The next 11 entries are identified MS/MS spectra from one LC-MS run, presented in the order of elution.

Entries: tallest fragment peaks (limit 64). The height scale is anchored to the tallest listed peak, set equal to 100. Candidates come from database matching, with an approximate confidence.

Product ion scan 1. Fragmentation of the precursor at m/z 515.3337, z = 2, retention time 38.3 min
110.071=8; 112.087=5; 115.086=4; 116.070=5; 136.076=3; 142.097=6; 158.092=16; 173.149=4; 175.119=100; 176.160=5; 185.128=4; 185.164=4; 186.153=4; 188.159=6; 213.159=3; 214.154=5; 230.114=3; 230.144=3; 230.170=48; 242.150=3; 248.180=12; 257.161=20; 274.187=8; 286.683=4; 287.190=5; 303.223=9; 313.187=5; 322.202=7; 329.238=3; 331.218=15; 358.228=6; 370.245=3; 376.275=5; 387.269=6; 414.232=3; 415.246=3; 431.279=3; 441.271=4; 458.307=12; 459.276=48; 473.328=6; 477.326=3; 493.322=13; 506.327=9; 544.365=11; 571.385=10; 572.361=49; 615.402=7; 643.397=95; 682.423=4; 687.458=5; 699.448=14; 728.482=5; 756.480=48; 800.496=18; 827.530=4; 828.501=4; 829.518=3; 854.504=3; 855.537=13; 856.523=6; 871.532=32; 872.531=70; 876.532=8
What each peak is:
  112.087 imm(R-NH3)
  158.092 y1-NH3
  175.119 y1
  185.128 int IA
  185.164 int IV-CO
  213.159 int IV
  214.154 int QI-CO
  230.170 tag ion
  242.150 int QI
  257.161 y2-NH3
  274.187 y2
  303.223 a1
  313.187 int QIA
  331.218 b1
  370.245 y3-NH3
  387.269 y3
  431.279 a2
  441.271 b2-H2O
  458.307 y4
  459.276 b2
  506.327 parent-H2O++
  544.365 a3
  571.385 y5
  572.361 b3
  615.402 a4
  643.397 b4
  682.423 y6-NH3
  699.448 y6
  728.482 a5
  756.480 b5
Candidate peptides:
1. (+229.16)-TQIAIVR, 99%

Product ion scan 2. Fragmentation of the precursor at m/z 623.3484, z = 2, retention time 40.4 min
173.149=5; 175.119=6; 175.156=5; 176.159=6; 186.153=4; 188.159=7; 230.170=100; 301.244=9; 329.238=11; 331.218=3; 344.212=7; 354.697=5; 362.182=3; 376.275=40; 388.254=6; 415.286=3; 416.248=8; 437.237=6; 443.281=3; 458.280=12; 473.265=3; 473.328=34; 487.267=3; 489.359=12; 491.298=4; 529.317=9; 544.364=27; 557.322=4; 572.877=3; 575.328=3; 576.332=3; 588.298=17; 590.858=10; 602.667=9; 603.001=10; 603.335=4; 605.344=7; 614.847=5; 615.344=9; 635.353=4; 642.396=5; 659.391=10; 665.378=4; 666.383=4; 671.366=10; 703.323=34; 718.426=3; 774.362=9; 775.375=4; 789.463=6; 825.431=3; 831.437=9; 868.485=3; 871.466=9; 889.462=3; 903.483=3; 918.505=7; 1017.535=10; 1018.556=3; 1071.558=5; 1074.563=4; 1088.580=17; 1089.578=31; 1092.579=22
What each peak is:
  175.119 y1
  230.170 tag ion
  344.212 b1
  362.182 y3-NH3
  415.286 a2
  443.281 b2
  557.322 b3
  575.328 y5
  671.366 b4
Candidate peptides:
1. (+229.16)-NVNNPVFGR, 90%

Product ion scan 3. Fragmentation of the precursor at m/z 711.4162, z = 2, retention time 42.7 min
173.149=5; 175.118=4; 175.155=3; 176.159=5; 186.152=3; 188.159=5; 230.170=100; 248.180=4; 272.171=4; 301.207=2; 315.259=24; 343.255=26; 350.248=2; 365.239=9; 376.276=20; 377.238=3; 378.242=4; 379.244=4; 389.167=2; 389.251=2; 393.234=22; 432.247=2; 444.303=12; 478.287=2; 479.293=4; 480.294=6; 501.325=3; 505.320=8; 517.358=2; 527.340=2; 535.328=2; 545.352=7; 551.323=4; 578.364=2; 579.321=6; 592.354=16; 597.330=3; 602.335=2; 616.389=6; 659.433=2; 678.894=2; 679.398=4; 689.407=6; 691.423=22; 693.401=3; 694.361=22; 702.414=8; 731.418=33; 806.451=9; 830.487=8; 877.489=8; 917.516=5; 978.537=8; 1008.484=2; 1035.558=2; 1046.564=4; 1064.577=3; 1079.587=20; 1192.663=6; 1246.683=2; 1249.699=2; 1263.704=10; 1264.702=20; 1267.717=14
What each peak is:
  230.170 tag ion
  315.259 a1
  343.255 b1
  376.276 y1
  389.167 int TTAD
  444.303 b2
  505.320 y2
  517.358 a3
  527.340 b3-H2O
  545.352 b3
  592.354 y3
  616.389 b4
  691.423 y4
  702.414 parent-H2O++
  731.418 b5
  806.451 y5
  830.487 b6
  877.489 y6
  917.516 b7
  978.537 y7
  1046.564 b8
  1079.587 y8
Candidate peptides:
1. (+229.16)-ITTADVSEK(+229.16), 99%

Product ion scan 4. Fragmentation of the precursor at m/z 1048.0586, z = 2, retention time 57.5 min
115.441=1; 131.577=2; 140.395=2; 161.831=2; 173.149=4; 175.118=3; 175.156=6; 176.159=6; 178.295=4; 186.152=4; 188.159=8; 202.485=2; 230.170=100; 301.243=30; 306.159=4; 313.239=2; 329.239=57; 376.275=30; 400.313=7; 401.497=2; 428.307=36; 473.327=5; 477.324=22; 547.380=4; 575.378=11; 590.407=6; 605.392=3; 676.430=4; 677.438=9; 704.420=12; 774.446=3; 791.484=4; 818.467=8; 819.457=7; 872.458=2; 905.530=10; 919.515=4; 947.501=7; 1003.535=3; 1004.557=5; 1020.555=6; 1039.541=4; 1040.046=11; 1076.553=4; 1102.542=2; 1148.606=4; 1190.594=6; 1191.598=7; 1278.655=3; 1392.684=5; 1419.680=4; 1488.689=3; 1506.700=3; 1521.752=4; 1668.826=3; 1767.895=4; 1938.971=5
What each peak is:
  230.170 tag ion
  301.243 a1
  329.239 b1
  376.275 y1
  400.313 a2
  428.307 b2
  477.324 y2
  547.380 a3
  575.378 b3
  590.407 y3
  677.438 y4
  704.420 b4
  774.446 y5-NH3
  791.484 y5
  818.467 b5
  905.530 y6
  919.515 a6
  947.501 b6
  1003.535 y7-NH3
  1020.555 y7
  1039.541 parent-NH3++
  1148.606 y8
  1190.594 b8
  1191.598 b8 M+1
  1488.689 b11-NH3
Candidate peptides:
1. (+229.16)-VVFENEQDNNSLTK(+229.16), 99%

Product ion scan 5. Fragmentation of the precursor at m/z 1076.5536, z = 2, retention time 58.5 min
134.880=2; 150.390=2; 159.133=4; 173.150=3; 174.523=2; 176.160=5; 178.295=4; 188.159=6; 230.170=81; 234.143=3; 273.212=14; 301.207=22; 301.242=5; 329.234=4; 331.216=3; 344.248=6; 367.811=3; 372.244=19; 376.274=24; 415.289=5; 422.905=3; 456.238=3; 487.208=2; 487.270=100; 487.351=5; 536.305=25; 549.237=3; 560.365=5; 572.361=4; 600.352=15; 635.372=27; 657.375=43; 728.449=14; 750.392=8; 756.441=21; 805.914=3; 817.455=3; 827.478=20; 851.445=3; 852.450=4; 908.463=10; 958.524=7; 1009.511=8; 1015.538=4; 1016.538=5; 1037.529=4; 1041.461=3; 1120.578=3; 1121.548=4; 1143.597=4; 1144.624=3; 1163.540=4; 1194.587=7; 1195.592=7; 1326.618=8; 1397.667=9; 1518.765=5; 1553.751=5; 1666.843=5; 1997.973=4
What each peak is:
  230.170 tag ion
  273.212 a1
  301.207 b1
  344.248 a2
  372.244 b2
  376.274 y1
  487.270 b3
  536.305 y2
  572.361 a4
  600.352 b4
  635.372 y3
  657.375 b5
  728.449 a6
  750.392 y4
  756.441 b6
  827.478 b7
  851.445 y5
  908.463 y6
  958.524 b8
  1009.511 y7
  1015.538 b9
  1016.538 b9 M+1
  1143.597 b10
  1194.587 y9
  1195.592 y9 M+1
Candidate peptides:
1. (+229.16)-AADIGVAMGQTGTDVC(+57.02)K(+229.16), 90%

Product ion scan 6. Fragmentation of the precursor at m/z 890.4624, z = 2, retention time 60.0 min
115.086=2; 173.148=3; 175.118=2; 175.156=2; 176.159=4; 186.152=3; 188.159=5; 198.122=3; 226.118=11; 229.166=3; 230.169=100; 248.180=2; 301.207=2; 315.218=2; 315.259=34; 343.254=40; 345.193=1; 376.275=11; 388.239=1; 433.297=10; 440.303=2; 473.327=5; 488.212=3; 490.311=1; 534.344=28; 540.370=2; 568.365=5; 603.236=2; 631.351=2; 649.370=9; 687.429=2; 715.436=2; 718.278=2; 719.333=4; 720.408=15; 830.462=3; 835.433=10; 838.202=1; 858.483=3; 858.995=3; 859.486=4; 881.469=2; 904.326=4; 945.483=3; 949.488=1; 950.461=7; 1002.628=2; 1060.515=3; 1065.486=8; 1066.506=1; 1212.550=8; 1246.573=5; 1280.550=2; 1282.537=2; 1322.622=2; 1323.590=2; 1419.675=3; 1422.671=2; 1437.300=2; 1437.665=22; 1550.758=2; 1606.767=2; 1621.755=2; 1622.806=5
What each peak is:
  198.122 int PQ-CO
  226.118 int PQ
  230.169 tag ion
  315.259 a1
  343.254 b1
  376.275 y1
  433.297 y2
  440.303 b2
  488.212 int PQFD
  534.344 y3
  540.370 a3
  568.365 b3
  603.236 int PQFDD
  649.370 y4
  715.436 b4
  719.333 y11++
  720.408 y5
  830.462 b5
  835.433 y6
  945.483 b6
  950.461 y7
  1060.515 b7
  1065.486 y8
  1212.550 y9
  1246.573 b9
  1323.590 y10-NH3
  1437.665 y11
Candidate peptides:
1. (+229.16)-LPQFDDDADTGK(+229.16), 99%

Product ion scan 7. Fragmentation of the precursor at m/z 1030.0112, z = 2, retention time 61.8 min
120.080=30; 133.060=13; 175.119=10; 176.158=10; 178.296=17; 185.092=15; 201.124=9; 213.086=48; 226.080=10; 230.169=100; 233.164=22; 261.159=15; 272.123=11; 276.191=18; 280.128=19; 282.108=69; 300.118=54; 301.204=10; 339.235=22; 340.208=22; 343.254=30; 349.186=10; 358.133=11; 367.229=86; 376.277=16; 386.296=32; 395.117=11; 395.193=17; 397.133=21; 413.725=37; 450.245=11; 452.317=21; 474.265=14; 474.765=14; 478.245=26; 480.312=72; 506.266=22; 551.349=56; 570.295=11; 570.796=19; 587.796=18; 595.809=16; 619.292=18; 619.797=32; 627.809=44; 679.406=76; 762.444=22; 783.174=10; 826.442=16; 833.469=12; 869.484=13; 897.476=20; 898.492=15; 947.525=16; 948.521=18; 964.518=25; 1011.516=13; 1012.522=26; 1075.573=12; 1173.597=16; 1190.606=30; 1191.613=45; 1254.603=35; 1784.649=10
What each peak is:
  120.080 imm(F)
  133.060 y1
  230.169 tag ion
  280.128 y2
  282.108 int PDS-H2O
  300.118 int PDS
  339.235 a1
  358.133 int NQD
  367.229 b1
  452.317 a2
  480.312 b2
  551.349 b3
  570.295 b8++
  619.292 b9-NH3++
  627.809 b9++
  679.406 b4
  762.444 b5-CH4SO
  826.442 b5
  869.484 a6
  897.476 b6
  947.525 b7-CH4SO
  948.521 b7-CH4SO M+1
  1011.516 b7
  1190.606 b9-CH4SO
  1254.603 b9
Candidate peptides:
1. (+229.16)-HIAQM(+15.99)ANQDPDSILFN, 99%

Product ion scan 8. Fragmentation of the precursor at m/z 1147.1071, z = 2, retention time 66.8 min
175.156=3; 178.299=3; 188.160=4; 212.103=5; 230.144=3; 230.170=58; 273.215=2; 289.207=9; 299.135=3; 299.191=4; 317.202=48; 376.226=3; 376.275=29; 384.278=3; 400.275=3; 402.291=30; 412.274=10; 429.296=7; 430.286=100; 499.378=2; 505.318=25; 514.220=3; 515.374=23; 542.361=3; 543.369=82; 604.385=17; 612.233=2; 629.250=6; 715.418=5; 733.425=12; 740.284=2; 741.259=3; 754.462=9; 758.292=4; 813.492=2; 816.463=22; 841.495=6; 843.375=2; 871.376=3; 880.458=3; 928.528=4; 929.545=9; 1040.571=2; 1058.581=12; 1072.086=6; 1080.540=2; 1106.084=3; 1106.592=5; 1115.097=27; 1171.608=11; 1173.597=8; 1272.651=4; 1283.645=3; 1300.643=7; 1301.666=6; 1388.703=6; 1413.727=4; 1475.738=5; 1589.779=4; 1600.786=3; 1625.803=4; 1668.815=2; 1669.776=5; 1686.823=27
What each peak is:
  212.103 int PN
  230.170 tag ion
  289.207 a1
  299.135 int PNS
  317.202 b1
  376.275 y1
  402.291 a2
  412.274 b2-H2O
  430.286 b2
  505.318 y2
  514.220 int PNSSQ
  515.374 a3
  543.369 b3
  604.385 y3
  629.250 int PNSSQD
  715.418 y4-H2O
  733.425 y4
  754.462 b5
  816.463 y5-CH4SO
  841.495 b6
  880.458 y5
  928.528 b7
  929.545 y6-CH4SO
  1115.097 parent-CH4SO++
  1171.608 b9
  1272.651 a10
  1283.645 b10-NH3
  1300.643 b10
  1301.666 y9-CH4SO
  1388.703 y10-CH4SO
  1413.727 b11
  1475.738 y11-CH4SO
  1589.779 y12-CH4SO
  1686.823 y13-CH4SO
Candidate peptides:
1. (+229.16)-SLLPNSSQDELM(+15.99)EVEK(+229.16), 99%

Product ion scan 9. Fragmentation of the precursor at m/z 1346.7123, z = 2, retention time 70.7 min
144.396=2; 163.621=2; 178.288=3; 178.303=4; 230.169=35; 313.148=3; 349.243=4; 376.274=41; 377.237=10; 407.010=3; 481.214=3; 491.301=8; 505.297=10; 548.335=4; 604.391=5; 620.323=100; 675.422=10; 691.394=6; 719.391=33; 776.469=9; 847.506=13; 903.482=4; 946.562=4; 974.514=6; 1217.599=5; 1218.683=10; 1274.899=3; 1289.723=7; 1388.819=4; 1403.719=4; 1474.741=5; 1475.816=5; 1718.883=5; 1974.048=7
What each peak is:
  230.169 tag ion
  313.148 int PSAG
  349.243 a1
  376.274 y1
  377.237 b1
  491.301 y2
  505.297 b2
  604.391 y3
  620.323 b3
  675.422 y4
  691.394 a4
  719.391 b4
  776.469 y5
  847.506 y6
  903.482 b6
  946.562 y7
  974.514 b7
  1217.599 b10
  1218.683 y11
  1289.723 y12
  1474.741 b13
  1475.816 y14
  1974.048 y20
Candidate peptides:
1. (+229.16)-FQDVPSAGGESVAGGGTVATALDK(+229.16), 99%

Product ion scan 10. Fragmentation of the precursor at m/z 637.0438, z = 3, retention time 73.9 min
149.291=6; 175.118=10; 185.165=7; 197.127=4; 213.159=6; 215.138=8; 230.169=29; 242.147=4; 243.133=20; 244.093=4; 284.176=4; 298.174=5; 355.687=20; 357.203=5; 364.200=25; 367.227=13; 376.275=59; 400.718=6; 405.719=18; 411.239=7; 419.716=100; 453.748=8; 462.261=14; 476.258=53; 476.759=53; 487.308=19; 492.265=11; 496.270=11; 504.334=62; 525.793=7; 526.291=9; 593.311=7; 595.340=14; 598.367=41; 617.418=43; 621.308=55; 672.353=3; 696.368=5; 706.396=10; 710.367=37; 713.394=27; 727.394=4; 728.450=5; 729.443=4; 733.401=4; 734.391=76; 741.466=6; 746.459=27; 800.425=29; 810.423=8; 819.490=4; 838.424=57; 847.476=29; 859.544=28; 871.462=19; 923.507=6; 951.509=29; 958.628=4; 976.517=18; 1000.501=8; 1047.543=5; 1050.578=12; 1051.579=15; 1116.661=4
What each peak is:
  185.165 int LV-CO
  213.159 int LV
  215.138 int LE-CO
  230.169 tag ion
  243.133 int LE
  244.093 int DQ
  298.174 b3++
  355.687 b4++
  367.227 b1
  376.275 y1
  419.716 b5++
  476.258 b6++
  476.759 b6++ M+1
  487.308 y2-NH3
  496.270 b2
  504.334 y2
  525.793 b7++
  526.291 b7++ M+1
  595.340 b3
  617.418 y3
  710.367 b4
  728.450 y4-H2O
  746.459 y4
  838.424 b5
  859.544 y5
  951.509 b6
  1050.578 b7
  1051.579 b7 M+1
Candidate peptides:
1. (+229.16)-HEVDQLVLELQK(+229.16), 99%

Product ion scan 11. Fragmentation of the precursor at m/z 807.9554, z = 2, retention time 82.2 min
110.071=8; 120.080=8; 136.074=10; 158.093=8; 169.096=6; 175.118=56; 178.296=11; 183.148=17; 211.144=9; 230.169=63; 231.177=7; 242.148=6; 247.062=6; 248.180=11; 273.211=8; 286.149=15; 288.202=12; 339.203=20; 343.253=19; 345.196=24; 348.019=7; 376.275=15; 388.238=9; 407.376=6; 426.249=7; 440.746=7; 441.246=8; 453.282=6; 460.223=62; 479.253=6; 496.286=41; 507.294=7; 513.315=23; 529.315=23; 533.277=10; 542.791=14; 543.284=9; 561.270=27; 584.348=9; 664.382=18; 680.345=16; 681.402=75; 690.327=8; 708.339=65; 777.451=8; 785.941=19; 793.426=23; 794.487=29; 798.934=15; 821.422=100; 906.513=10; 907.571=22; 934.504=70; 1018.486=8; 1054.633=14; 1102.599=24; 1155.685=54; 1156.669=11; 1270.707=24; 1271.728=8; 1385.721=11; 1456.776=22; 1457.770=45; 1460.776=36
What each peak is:
  120.080 imm(F)
  158.093 y1-NH3
  169.096 int PA
  175.118 y1
  183.148 int LP-CO
  211.144 int LP
  230.169 tag ion
  242.148 int LQ
  286.149 y2-NH3
  339.203 int PLQ
  345.196 b1
  460.223 b2
  496.286 y4-NH3
  507.294 int PAPLQ
  513.315 y4
  533.277 a3
  561.270 b3
  584.348 y5
  664.382 y6-NH3
  680.345 a4
  681.402 y6
  690.327 b4-H2O
  708.339 b4
  793.426 a5
  794.487 y7
  821.422 b5
  906.513 a6
  907.571 y8
  934.504 b6
  1054.633 y9
  1102.599 b8
  1155.685 y10
  1270.707 y11
Candidate peptides:
1. (+229.16)-DDTFLLPAPLQR, 99%

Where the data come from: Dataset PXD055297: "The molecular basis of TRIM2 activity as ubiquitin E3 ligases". Species listed for the study: Homo sapiens and Mus musculus. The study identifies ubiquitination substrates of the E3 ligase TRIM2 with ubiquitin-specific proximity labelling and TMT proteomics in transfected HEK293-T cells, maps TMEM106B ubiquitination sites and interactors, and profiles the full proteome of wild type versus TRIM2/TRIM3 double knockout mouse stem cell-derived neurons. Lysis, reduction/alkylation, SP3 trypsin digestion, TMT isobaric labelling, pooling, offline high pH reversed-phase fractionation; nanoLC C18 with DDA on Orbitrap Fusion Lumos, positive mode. Recorded for this sample: method: TMT isobaric labelling, high pH reversed-phase fractionation, nanoLC-MS/MS DDA; fraction: fraction 11. The protein sample was treated with trypsin for digestion. The peptide ions were fragmented by HCD.